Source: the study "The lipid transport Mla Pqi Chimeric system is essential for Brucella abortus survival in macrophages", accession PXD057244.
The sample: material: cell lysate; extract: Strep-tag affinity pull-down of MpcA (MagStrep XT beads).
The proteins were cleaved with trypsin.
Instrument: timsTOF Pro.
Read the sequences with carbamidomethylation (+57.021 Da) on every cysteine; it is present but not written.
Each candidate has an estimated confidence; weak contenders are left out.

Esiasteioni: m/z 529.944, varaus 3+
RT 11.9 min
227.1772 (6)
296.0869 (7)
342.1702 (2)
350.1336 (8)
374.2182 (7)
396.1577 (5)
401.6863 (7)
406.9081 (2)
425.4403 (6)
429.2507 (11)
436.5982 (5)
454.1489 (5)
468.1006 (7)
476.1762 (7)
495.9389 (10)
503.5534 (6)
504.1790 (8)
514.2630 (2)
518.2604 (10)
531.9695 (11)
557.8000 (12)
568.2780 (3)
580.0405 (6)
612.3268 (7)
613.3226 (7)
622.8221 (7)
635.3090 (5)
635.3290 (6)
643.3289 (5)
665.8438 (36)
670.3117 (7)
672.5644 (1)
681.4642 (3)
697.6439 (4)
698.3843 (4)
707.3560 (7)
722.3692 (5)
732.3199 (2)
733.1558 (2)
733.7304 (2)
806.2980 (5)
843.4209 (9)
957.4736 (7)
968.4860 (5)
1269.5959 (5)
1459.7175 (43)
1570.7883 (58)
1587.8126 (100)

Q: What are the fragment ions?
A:
374.2182,y3
557.8000,y10^2+
613.3226,y11-18^2+
643.3289,b12^2+
665.8438,y12^2+
707.3560,b13^2+
732.3199,y7
1459.7175,y13
1587.8126,prec

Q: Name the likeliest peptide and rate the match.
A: KESEILRGEGDAQR
Confidence: near certain

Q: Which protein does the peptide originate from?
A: Protein HflC (hflC, Q57CB2), residues 228 to 241.

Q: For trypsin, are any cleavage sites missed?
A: 2 found, after K1 and R7.

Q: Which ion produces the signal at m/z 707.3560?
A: m/z 707.3560 is labelled b13^2+, which refers to the first 13 residues (KESEILRGEGDAQ), charge 2+.